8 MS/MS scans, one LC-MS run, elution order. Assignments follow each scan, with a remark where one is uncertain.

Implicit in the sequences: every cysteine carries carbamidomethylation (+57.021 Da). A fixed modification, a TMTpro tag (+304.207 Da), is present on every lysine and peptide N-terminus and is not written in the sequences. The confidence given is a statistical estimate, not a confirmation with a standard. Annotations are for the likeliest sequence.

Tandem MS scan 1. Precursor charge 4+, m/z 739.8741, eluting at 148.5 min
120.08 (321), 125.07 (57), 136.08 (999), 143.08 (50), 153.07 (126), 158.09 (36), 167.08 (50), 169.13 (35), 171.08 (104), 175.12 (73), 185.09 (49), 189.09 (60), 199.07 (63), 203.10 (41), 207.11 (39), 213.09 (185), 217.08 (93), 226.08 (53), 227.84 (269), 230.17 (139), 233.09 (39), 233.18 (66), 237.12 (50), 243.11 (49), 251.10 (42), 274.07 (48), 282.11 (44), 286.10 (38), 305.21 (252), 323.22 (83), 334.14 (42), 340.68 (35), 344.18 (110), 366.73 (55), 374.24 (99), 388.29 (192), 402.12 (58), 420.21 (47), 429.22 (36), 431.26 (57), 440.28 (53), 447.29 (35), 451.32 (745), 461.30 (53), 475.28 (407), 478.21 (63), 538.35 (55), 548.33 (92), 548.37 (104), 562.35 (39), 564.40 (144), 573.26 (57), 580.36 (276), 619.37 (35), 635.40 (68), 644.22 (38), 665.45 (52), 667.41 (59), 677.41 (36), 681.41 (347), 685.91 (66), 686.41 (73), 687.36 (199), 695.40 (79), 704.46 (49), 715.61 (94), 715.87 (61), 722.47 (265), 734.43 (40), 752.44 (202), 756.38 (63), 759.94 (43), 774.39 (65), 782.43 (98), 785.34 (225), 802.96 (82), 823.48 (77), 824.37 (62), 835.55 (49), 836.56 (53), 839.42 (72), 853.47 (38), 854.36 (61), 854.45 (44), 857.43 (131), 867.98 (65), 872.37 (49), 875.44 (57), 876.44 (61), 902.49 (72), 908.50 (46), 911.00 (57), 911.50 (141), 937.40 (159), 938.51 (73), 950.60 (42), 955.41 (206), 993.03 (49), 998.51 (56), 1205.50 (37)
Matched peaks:
- 451.32: y1
- 580.36: y2
- 681.41: y3
- 752.44: y4
- 823.48: y5
- 938.51: y6
- 685.91: y7 2+
- 802.96: y9 2+
- 911.00: y11 2+
- 573.26: b2
- 785.34: b4
- 872.37: b5
- 562.35: y2-H2O
- 734.43: y4-H2O
- 475.28: b2-H3PO4
- 687.36: b4-H3PO4
- 774.39: b5-H3PO4
- 854.36: b5-H2O
- 875.44: b6-H3PO4
- 955.41: b6-H2O
- 1205.50: b8-H2O
- 143.08: internal-AA
- 171.08: internal-ST-H2O
- 185.09: internal-PD-CO
- 189.09: internal-ST
- 199.07: internal-SE-H2O
- 213.09: internal-PD
- 217.08: internal-SE
- 233.09: internal-YS-H2O
- 251.10: internal-YS
- 548.33: internal-KD
- 619.37: internal-KDA
- 667.41: internal-SFK
- 695.40: internal-FKD
- 782.43: internal-SFKD
- 120.08: F immonium
- 136.08: Y immonium
- 305.21: tag ion
- 686.41: y7 2+ isotope
- 876.44: b6-H3PO4 isotope
Best candidate: ST(+79.97)PDSTYSESFKDAATEK
Est. probability: 0.50
Next best: S(+79.97)TPDSTYSESFKDAATEK (prob. 0.45)
Positional isomers that this scan does not fully resolve.

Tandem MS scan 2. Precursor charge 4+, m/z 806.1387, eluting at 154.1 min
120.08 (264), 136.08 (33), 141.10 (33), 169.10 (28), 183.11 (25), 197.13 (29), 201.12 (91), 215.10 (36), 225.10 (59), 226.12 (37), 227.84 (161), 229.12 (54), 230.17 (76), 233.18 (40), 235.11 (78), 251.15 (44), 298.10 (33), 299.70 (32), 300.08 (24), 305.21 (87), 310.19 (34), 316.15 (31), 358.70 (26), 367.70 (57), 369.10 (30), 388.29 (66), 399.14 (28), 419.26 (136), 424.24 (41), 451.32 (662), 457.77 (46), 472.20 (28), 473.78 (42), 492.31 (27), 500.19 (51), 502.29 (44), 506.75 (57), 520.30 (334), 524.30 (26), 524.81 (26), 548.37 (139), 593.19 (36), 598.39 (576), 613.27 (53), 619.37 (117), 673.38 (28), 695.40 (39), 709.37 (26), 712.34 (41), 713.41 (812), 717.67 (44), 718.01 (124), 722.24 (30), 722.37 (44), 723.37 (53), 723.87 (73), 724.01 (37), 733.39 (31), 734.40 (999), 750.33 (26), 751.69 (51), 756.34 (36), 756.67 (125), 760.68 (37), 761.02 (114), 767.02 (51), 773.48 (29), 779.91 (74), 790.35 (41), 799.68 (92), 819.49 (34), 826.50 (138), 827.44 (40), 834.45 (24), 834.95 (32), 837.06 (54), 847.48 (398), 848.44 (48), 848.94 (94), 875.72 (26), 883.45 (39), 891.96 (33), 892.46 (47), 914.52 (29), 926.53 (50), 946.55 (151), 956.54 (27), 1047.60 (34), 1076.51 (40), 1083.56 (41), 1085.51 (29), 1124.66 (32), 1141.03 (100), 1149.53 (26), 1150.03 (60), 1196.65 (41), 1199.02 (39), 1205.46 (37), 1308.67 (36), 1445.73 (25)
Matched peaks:
- 451.32: y1
- 598.39: y2
- 299.70: y2 2+
- 713.41: y3
- 826.50: y4
- 419.26: b1
- 520.30: b2
- 619.37: b3
- 734.40: b4
- 847.48: b5
- 946.55: b6
- 1047.60: b7
- 1308.67: b9
- 1445.73: b10
- 723.37: b10 2+
- 779.91: b11 2+
- 848.44: b12 2+
- 891.96: b13 2+
- 756.34: b17 3+
- 695.40: y3-H2O
- 502.29: b2-H2O
- 1149.53: b18-H3PO4 2+
- 492.31: a2
- 819.49: a5
- 183.11: internal-TV-H2O
- 201.12: internal-TV
- 215.10: internal-VD
- 225.10: internal-HS
- 229.12: internal-DL
- 251.15: internal-HI
- 298.10: internal-CH
- 316.15: internal-TVD
- 399.14: internal-TCH
- 500.19: internal-TTCH
- 120.08: F immonium
- 305.21: tag ion
- 723.87: b10 2+ isotope
- 848.94: b12 2+ isotope
- 892.46: b13 2+ isotope
- 1150.03: b18-H3PO4 2+ isotope
Best candidate: NTVDLVTTCHIHSSS(+79.97)DDEIDFK
Est. probability: 0.50
Next best: NTVDLVTTCHIHSS(+79.97)SDDEIDFK (prob. 0.40); NTVDLVTTCHIHS(+79.97)SSDDEIDFK (prob. 0.05)
Positional isomers that this scan does not fully resolve.

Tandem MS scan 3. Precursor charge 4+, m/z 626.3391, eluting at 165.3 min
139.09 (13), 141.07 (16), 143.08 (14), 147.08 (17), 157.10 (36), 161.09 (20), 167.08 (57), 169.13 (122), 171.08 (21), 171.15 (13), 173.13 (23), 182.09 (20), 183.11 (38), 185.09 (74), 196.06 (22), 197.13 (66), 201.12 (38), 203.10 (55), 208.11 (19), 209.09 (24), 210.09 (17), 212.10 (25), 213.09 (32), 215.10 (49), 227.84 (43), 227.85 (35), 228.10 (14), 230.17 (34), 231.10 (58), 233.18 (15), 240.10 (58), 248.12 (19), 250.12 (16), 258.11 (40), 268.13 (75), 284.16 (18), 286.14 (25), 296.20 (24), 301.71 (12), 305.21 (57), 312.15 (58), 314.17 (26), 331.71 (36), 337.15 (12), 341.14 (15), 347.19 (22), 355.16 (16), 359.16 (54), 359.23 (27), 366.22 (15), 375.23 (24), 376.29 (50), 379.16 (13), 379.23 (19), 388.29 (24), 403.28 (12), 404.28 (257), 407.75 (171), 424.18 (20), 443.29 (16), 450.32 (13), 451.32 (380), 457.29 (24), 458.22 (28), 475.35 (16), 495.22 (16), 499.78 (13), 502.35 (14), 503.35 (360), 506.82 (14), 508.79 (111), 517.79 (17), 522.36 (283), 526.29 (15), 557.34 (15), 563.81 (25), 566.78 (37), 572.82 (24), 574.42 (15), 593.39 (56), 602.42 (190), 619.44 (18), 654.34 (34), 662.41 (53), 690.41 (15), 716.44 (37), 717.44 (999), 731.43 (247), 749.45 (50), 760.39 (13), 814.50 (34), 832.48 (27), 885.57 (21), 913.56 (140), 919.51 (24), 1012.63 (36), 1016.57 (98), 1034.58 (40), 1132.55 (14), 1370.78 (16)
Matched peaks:
- 451.32: y1
- 522.36: y2
- 593.39: y3
- 760.39: y4
- 1132.55: y8
- 566.78: y8 2+
- 404.28: b1
- 503.35: b2
- 602.42: b3
- 717.44: b4
- 814.50: b5
- 913.56: b6
- 1012.63: b7
- 1370.78: b10
- 662.41: y4-H3PO4
- 331.71: y4-H3PO4 2+
- 749.45: y5-H3PO4
- 375.23: y5-H3PO4 2+
- 1034.58: y8-H3PO4
- 517.79: y8-H3PO4 2+
- 376.29: a1
- 475.35: a2
- 574.42: a3
- 885.57: a6
- 143.08: internal-AA
- 157.10: internal-PS-CO
- 167.08: internal-PS-H2O
- 169.13: internal-PV-CO
- 173.13: internal-VT-CO
- 183.11: internal-VT-H2O
- 185.09: internal-PS
- 197.13: internal-PV
- 201.12: internal-VT
- 203.10: internal-TE-CO
- 213.09: internal-DP
- 215.10: internal-VD
- 231.10: internal-TE
- 240.10: internal-EQ-H2O
- 258.11: internal-EQ
- 268.13: internal-PST-H2O
- 286.14: internal-PST
- 296.20: internal-PVV
- 312.15: internal-VDP
- 314.17: internal-VVD
- 337.15: internal-EQP-H2O
- 341.14: internal-TEQ-H2O
- 355.16: internal-EQP
- 359.16: internal-TEQ
- 458.22: internal-VTEQ
- 526.29: internal-PVVTE
- 654.34: internal-PVVTEQ
- 305.21: tag ion
Best candidate: VVVDPVVTEQPSTSS(+79.97)AAK
Est. probability: 0.98
Mods: phosphorylation on S15
Bonds covered: 12 of 17
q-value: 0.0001

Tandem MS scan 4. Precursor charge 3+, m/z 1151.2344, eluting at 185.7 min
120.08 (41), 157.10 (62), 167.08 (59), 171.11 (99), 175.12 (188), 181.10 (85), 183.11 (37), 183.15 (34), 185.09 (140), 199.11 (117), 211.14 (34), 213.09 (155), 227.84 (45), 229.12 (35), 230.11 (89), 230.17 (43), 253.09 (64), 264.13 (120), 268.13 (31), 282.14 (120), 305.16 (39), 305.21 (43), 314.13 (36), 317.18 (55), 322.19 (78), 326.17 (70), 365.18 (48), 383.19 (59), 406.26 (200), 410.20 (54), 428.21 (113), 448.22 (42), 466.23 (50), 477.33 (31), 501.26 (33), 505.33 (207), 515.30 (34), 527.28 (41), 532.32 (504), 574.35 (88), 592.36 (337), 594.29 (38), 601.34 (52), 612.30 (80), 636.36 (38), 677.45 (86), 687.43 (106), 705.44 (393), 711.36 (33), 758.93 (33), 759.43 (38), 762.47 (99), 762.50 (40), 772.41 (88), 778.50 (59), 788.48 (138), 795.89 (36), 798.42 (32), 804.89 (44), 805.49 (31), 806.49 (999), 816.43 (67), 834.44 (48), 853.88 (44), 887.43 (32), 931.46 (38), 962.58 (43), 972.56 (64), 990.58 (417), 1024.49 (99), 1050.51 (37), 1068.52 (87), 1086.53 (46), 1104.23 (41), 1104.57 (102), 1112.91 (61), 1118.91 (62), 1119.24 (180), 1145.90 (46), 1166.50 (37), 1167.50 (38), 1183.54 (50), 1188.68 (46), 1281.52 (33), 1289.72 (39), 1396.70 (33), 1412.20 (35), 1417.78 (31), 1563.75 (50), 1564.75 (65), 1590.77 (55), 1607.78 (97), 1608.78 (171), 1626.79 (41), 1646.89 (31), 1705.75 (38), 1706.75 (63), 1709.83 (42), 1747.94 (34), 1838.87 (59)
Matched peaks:
- 175.12: y1
- 322.19: y2
- 532.32: y4
- 1166.50: y9
- 1281.52: y10
- 1705.75: y14
- 406.26: b1
- 505.33: b2
- 592.36: b3
- 705.44: b4
- 806.49: b5
- 990.58: b7
- 1188.68: b9
- 1289.72: b10
- 1417.78: b11
- 305.16: y2-NH3
- 515.30: y4-NH3
- 601.34: y5-H3PO4
- 816.43: y7-H3PO4
- 931.46: y8-H3PO4
- 1068.52: y9-H3PO4
- 1183.54: y10-H3PO4
- 1607.78: y14-H3PO4
- 574.35: b3-H2O
- 687.43: b4-H2O
- 788.48: b5-H2O
- 972.56: b7-H2O
- 477.33: a2
- 677.45: a4
- 778.50: a5
- 962.58: a7
- 157.10: internal-PS-CO
- 167.08: internal-PS-H2O
- 171.11: internal-TP-CO
- 181.10: internal-TP-H2O
- 183.15: internal-PL-CO
- 185.09: internal-PS
- 199.11: internal-TP
- 211.14: internal-PL
- 213.09: internal-PD
- 229.12: internal-VE
- 230.11: internal-TQ
- 253.09: internal-DH
- 264.13: internal-PSP-H2O
- 282.14: internal-PSP
- 314.13: internal-TPD
- 326.17: internal-PDL
- 383.19: internal-TPSP
- 428.21: internal-PTTQ
- 527.28: internal-PTTQV
- 612.30: internal-PSPTTQ
- 120.08: F immonium
- 305.21: tag ion
- 1167.50: y9 isotope
- 1608.78: y14-H3PO4 isotope
- 1706.75: y14 isotope
Best candidate: TVSLTPSPTTQVETPDLVDHDNTS(+79.97)PLFR
Est. probability: 0.98
Mods: phosphorylation on S24
Bonds covered: 15 of 27

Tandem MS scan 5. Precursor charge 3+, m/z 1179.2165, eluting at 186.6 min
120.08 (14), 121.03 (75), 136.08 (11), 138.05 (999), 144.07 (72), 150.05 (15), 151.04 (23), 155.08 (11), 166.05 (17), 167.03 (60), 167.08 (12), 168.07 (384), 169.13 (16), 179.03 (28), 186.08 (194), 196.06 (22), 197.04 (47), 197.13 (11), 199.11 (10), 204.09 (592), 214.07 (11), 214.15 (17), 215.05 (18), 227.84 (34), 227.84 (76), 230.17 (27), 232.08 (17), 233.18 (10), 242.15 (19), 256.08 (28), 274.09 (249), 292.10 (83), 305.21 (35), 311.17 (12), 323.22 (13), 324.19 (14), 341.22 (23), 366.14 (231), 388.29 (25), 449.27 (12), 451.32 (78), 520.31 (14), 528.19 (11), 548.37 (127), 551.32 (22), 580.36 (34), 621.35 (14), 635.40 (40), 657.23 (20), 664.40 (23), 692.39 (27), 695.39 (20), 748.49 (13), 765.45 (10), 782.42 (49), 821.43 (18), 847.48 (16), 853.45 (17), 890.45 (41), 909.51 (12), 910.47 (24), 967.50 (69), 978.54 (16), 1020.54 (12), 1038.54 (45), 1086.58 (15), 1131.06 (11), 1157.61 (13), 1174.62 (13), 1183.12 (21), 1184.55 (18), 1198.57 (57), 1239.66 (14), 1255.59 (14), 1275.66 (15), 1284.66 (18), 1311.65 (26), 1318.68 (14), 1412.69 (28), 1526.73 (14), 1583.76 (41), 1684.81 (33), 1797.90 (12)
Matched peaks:
- 451.32: y1
- 548.37: y2
- 635.40: y3
- 748.49: y4
- 978.54: y6
- 449.27: b2
- 520.31: b3
- 621.35: b4
- 692.39: b5
- 821.43: b6
- 1184.55: b9
- 1255.59: b10
- 890.45: b7-H3PO4
- 1086.58: b9-H3PO4
- 1157.61: b10-H3PO4
- 664.40: a5
- 120.08: F immonium
- 305.21: tag ion
Best candidate: GSATAES(+79.97)PVACSNSCSSFILM(+15.99)DDLSPK
Est. probability: 0.90
Mods: phosphorylation on S7 and oxidation on M21
Bonds covered: 12 of 26
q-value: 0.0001

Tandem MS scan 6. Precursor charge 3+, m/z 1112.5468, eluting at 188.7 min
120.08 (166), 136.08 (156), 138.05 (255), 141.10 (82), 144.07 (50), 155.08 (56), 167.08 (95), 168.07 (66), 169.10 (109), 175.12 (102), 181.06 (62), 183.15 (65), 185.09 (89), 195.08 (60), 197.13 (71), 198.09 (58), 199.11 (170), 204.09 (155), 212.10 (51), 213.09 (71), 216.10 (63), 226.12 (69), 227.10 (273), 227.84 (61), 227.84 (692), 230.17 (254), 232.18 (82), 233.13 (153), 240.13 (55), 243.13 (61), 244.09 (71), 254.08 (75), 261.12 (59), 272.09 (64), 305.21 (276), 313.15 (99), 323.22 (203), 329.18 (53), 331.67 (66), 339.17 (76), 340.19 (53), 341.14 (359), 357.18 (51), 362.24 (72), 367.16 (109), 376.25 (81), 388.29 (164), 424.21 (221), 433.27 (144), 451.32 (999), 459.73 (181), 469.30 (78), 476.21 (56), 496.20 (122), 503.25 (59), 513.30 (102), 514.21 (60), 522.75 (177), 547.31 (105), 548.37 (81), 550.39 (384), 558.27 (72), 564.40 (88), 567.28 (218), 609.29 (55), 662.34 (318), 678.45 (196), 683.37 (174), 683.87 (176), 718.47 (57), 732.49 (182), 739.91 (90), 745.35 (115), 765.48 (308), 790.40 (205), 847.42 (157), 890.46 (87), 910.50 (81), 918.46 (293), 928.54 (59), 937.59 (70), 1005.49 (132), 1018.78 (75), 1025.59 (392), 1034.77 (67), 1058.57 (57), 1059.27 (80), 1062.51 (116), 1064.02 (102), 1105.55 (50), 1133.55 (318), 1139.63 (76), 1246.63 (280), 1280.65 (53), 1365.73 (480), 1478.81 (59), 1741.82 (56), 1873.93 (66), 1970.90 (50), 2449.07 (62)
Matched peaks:
- 451.32: y1
- 550.39: y2
- 678.45: y3
- 765.48: y4
- 928.54: y5
- 1025.59: y6
- 513.30: y6 2+
- 1139.63: y7
- 1365.73: y9
- 683.37: y9 2+
- 1478.81: y10
- 739.91: y10 2+
- 362.24: b1
- 433.27: b2
- 547.31: b3
- 662.34: b4
- 790.40: b5
- 847.42: b6
- 918.46: b7
- 1005.49: b8
- 1062.51: b9
- 1133.55: b10
- 1246.63: b11
- 1970.90: b17
- 890.46: a7
- 1105.55: a10
- 198.09: internal-SQ-H2O
- 199.11: internal-PE-CO
- 212.10: internal-NP
- 216.10: internal-SQ
- 227.10: internal-PE
- 233.13: internal-PY-CO
- 243.13: internal-LE
- 244.09: internal-DQ
- 261.12: internal-PY
- 329.18: internal-SGAL
- 340.19: internal-ELP
- 341.14: internal-PEN
- 476.21: internal-PYSQ
- 136.08: Y immonium
- 305.21: tag ion
- 683.87: y9 2+ isotope
Best candidate: GANDQGASGALSS(+79.97)DLELPENPYSQVK
Est. probability: 0.55
Next best: GANDQGASGALS(+79.97)SDLELPENPYSQVK (prob. 0.40)
Positional isomers that this scan does not fully resolve.

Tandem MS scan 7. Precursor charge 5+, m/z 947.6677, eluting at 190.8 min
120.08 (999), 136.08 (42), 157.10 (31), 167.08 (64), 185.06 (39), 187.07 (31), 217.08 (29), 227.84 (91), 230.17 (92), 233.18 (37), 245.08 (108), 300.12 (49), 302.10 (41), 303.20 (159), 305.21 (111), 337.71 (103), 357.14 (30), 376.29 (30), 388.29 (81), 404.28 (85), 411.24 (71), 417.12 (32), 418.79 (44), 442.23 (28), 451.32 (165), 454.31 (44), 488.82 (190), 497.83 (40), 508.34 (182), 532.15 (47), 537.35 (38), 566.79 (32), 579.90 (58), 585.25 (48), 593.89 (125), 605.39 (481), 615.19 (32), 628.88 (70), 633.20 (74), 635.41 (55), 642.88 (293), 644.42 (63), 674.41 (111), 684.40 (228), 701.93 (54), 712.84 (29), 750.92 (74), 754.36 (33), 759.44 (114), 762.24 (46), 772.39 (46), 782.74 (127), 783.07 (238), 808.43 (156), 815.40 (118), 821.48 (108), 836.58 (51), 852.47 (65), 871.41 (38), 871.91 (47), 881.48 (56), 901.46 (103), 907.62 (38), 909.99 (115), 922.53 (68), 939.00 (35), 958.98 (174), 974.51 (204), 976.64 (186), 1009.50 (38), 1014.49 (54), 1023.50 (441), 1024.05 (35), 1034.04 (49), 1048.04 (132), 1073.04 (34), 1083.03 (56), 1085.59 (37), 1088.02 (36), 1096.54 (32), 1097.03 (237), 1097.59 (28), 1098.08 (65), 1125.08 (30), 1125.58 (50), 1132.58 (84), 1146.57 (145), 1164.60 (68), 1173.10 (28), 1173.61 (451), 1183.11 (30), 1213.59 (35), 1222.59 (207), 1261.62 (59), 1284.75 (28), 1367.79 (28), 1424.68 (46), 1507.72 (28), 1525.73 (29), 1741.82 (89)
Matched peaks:
- 451.32: y1
- 508.34: y2
- 605.39: y3
- 303.20: y3 2+
- 772.39: y4
- 1073.04: y13 2+
- 1222.59: y16 2+
- 815.40: y16 3+
- 404.28: b1
- 836.58: b2
- 418.79: b2 2+
- 907.62: b3
- 454.31: b3 2+
- 1284.75: b6
- 642.88: b6 2+
- 1096.54: b14 2+
- 674.41: y4-H3PO4
- 337.71: y4-H3PO4 2+
- 821.48: y5-H3PO4
- 411.24: y5-H3PO4 2+
- 922.53: y6-H3PO4
- 1085.59: y7-H3PO4
- 881.48: y10-H3PO4 2+
- 939.00: y11-H3PO4 2+
- 1024.05: y13-H3PO4 2+
- 1125.08: y15-H3PO4 2+
- 1173.61: y16-H3PO4 2+
- 1213.59: y16-H2O 2+
- 976.64: b4-H3PO4
- 488.82: b4-H3PO4 2+
- 537.35: b5-H3PO4 2+
- 593.89: b6-H3PO4 2+
- 1367.79: b7-H2O
- 644.42: b7-H3PO4 2+
- 684.40: b7-H2O 2+
- 1014.49: b13-NH3 2+
- 1088.02: b14-NH3 2+
- 376.29: a1
- 187.07: internal-GE
- 217.08: internal-ED-CO
- 245.08: internal-ED
- 300.12: internal-PSD
- 302.10: internal-DGE
- 357.14: internal-PSDG
- 417.12: internal-DGED
- 585.25: internal-PSDGLD
- 120.08: F immonium
- 136.08: Y immonium
- 305.21: tag ion
- 1125.58: y15-H3PO4 2+ isotope
Best candidate: VKAS(+79.97)PITNDGEDEFVPSDGLDKDEYTFS(+79.97)PGK
Est. probability: 0.98
Mods: phosphorylation on S4 and phosphorylation on S28
Bonds covered: 11 of 30
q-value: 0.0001

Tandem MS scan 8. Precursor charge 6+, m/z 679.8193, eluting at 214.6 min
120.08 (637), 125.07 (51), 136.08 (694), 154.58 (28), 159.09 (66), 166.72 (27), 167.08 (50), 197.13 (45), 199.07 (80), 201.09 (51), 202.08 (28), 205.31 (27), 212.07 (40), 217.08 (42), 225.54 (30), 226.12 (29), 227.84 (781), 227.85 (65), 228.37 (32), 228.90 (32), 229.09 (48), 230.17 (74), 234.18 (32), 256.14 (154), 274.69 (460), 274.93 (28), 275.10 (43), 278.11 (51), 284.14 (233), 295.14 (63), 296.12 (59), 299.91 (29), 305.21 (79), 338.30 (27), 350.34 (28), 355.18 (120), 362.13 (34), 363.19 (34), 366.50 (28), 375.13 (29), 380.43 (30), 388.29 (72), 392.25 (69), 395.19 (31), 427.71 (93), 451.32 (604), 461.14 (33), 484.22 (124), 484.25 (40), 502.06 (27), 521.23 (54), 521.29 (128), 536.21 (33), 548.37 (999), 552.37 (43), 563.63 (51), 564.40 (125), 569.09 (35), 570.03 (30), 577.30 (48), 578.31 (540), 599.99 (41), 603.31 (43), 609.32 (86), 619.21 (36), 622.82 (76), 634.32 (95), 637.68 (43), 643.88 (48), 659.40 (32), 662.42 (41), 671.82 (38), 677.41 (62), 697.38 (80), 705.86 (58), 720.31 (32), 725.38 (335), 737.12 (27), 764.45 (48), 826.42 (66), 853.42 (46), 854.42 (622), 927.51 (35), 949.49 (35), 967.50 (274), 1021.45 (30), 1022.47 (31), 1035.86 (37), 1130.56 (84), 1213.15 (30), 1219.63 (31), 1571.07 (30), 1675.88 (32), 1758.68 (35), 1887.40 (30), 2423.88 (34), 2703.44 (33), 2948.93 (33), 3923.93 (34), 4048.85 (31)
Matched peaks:
- 451.32: y1
- 548.37: y2
- 274.69: y2 2+
- 677.41: y3
- 764.45: y4
- 927.51: y5
- 705.86: y9 2+
- 392.25: b1
- 521.29: b2
- 578.31: b3
- 725.38: b4
- 854.42: b5
- 967.50: b6
- 1130.56: b7
- 659.40: y3-H2O
- 949.49: b6-H2O
- 697.38: a4
- 826.42: a5
- 199.07: internal-ES-H2O
- 201.09: internal-AE
- 202.08: internal-NS
- 217.08: internal-ES
- 226.12: internal-PQ
- 229.09: internal-NN
- 256.14: internal-PW-CO
- 278.11: internal-YN
- 284.14: internal-PW
- 355.18: internal-PWA
- 484.22: internal-PWAE
- 120.08: F immonium
- 136.08: Y immonium
- 159.09: W immonium
- 305.21: tag ion
Best candidate: SEGFELYNNSTQNGS(+79.97)PESPQLPWAEYSEPK
Est. probability: 0.40
Next best: SEGFELYNNSTQNGSPES(+79.97)PQLPWAEYSEPK (prob. 0.35); SEGFELYNNS(+79.97)TQNGSPESPQLPWAEYSEPK (prob. 0.10)
Positional isomers that this scan does not fully resolve.

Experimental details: The sample analysed here came from Homo sapiens. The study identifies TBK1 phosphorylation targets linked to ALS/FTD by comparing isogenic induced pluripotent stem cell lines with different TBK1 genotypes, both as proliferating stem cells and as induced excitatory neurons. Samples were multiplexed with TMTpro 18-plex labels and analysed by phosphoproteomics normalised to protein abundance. Conditions of this sample: method: TMTpro 18-plex, Orbitrap HCD MS2. Protein cleavage by trypsin. The fragmentation method was HCD.